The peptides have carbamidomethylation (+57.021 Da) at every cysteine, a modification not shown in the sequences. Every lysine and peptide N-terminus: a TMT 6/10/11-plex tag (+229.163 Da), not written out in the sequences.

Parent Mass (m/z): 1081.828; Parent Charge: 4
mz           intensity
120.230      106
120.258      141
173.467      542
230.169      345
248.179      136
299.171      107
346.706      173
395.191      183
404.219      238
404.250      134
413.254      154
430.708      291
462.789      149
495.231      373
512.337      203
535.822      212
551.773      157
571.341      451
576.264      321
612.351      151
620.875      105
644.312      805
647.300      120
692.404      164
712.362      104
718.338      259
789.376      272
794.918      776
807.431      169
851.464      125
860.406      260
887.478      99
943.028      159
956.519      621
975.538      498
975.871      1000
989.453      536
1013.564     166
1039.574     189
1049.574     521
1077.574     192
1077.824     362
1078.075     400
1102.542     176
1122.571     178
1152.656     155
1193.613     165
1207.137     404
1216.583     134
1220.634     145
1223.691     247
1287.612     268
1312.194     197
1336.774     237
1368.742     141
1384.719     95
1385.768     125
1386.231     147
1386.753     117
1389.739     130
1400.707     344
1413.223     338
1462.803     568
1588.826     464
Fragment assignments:
m/z 692.404: y3
m/z 346.706: y3^2
m/z 807.431: y4
m/z 404.219: y4^2
m/z 1122.571: y7
m/z 1193.613: y8
m/z 1588.826: y12
m/z 794.918: y12^2
m/z 851.464: y13^2
m/z 1207.137: y21^2
m/z 1385.768: y22^2
m/z 1462.803: y24^2
m/z 975.538: y24^3
m/z 576.264: b3
m/z 647.300: b4
m/z 718.338: b5
m/z 789.376: b6
m/z 860.406: b7
m/z 989.453: b8
m/z 1102.542: b9
m/z 1216.583: b10
m/z 1287.612: b11
m/z 1400.707: b12
m/z 956.519: b15^2
m/z 1312.194: b23^2
m/z 1368.742: b24^2
m/z 1077.574: p-17^4
m/z 299.171: LNA internal
m/z 512.337: PGK internal
m/z 230.169: cleaved tag
m/z 975.871: y24^3+i
m/z 1077.824: p-17^4+i
m/z 1078.075: p-17^4+2i
Proposed peptides:
1) ACDAAAAELNALPGKPSSGQAIAIPANLASLDDCKR	99%
Explained intensity: 60% | Cleavages seen: 18 of 35 | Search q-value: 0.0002 | Species: Chaetomium thermophilum | Measured neutral mass: 4323.283 Da | Order not fixed by the main ion series: A1-D3, P13-G14, P16-A23, P25-L28, S30-D32, C34-R36

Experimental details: The biological source of the sample is Thermochaetoides thermophila. Sample conditions: strain: CGMCC 3.17990; material: mycelium; medium: CCM medium; time: 3 days growth; temperature: 30, 50 and 55 °C mixed in one TMT set; fraction: 10. The sample was digested using trypsin. Instrument = Q Exactive Plus; fragmentation = HCD.